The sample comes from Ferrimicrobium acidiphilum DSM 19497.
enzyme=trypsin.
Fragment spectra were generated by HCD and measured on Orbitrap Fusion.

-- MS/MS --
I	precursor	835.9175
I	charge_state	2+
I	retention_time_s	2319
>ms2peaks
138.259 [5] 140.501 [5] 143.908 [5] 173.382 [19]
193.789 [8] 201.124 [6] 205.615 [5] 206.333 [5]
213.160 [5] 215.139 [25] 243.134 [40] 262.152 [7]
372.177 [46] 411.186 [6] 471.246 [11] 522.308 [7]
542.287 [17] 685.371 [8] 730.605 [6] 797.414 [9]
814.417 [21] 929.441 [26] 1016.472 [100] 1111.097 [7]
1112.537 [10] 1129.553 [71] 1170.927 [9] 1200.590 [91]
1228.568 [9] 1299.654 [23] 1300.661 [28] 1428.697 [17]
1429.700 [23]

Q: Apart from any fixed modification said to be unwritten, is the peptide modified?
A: None.

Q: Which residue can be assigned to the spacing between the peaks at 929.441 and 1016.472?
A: The gap amounts to 87.031; the matching residue is serine (S) at residue mass 87.032.

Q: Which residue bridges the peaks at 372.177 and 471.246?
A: Delta = 99.069; match: valine (V) (residue mass 99.068).

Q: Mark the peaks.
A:
262.152,y(2)
522.308,y(4)
685.371,y(5)
814.417,y(6)
929.441,y(7)
1016.472,y(8)
1129.553,y(9)
1200.590,y(10)
1299.654,y(11)
1428.697,y(12)
243.134,b(2)
372.177,b(3)
471.246,b(4)
542.287,b(5)
1112.537,y(9)-NH3
215.139,a(2)
201.124,internal LS
1300.661,y(11) isotope
1429.700,y(12) isotope

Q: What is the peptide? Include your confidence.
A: LEEVALSDEYFISR
Confidence in the match: 99%
Alternative assignments: n/a

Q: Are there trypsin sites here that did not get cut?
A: No missed cleavages.